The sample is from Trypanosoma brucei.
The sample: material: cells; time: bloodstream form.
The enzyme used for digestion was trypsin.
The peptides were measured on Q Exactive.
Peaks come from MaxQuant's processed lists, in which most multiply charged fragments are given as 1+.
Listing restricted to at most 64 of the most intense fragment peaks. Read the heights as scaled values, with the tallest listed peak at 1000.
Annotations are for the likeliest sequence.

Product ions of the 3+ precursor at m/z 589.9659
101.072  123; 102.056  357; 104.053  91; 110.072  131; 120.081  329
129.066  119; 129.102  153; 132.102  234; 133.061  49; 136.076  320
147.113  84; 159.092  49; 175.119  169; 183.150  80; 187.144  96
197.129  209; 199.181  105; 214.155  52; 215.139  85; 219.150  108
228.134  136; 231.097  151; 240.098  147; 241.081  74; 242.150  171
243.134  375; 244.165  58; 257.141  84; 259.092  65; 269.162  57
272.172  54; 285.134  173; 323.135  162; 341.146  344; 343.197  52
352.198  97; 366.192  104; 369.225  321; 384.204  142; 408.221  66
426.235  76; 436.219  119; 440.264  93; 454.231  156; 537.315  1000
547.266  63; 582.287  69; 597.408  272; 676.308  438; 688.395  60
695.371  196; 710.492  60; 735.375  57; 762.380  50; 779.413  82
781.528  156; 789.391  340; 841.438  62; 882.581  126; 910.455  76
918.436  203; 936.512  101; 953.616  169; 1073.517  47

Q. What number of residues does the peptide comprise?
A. Peptide length = 15 residues.

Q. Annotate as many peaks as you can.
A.
m/z 175.119: y1 +R
m/z 272.172: y2 +P
m/z 369.225: y3 +P
m/z 440.264: y4 +A
m/z 537.315: y5 +P
m/z 269.162: y5(2+)
m/z 779.413: y7 +NQ
m/z 910.455: y8 +M
m/z 1073.517: y9 +Y
m/z 240.098: b2 +(-17.03)-QQ
m/z 341.146: b3 +T
m/z 454.231: b4 +L
m/z 582.287: b5 +Q
m/z 695.371: b6 +L
m/z 352.198: y3-17
m/z 762.380: y7-17
m/z 323.135: b3-18
m/z 436.219: b4-18
m/z 426.235: a4
m/z 343.197: internal QTL
m/z 101.072: Q immonium
m/z 104.053: M immonium
m/z 136.076: Y immonium

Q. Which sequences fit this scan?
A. (-17.03)-QQTLQLYMNQPAPPR (near certain, 99%)

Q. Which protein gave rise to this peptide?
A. Nodulin-like domain-containing protein (Tb03.26J7.160, Q580N1), residues 223 to 237 (shared; other genes: 4).

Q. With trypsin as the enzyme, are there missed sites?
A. Missed cleavages: none.

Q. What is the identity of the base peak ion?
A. It is y5 at m/z 537.315: the last 5 residues (PAPPR), charge 1+.

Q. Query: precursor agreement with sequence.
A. m/z calculated: 589.9664. Resulting error: -0.9 ppm.